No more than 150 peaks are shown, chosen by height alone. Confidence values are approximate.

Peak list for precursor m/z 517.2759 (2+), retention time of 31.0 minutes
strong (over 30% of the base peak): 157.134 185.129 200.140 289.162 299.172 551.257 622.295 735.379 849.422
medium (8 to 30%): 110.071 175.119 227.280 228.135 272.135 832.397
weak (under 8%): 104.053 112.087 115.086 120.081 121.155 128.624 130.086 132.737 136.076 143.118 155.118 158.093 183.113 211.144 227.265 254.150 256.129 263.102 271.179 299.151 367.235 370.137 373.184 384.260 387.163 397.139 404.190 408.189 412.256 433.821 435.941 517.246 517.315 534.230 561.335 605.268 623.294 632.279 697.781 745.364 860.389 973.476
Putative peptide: ALNIAFDNR, probability 0.99
Mods: none
Formula: C45H72N14O14
Calculated mass: 1032.5352 Da
Intensity explained: 84%
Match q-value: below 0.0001
Precursor neutral mass: 1032.537 Da
Order not shown by the fragments: A1-L2
Ion assignments: 112.087 = R-NH3 immonium; 120.081 = F immonium; 157.134 = a2; 158.093 = y1-NH3; 175.119 = y1; 185.129 = b2; 200.140 = int. LN-CO; 228.135 = int. LN; 263.102 = int. FD; 271.179 = a3; 272.135 = y2-NH3; 289.162 = y2; 299.172 = b3; 384.260 = a4; 387.163 = y3-NH3; 404.190 = y3; 412.256 = b4; 534.230 = y4-NH3; 551.257 = y4; 605.268 = y5-NH3; 622.295 = y5; 623.294 = y5 13C; 735.379 = y6; 832.397 = y7-NH3; 849.422 = y7

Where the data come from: The digestion used trypsin. How were the ions fragmented? By HCD.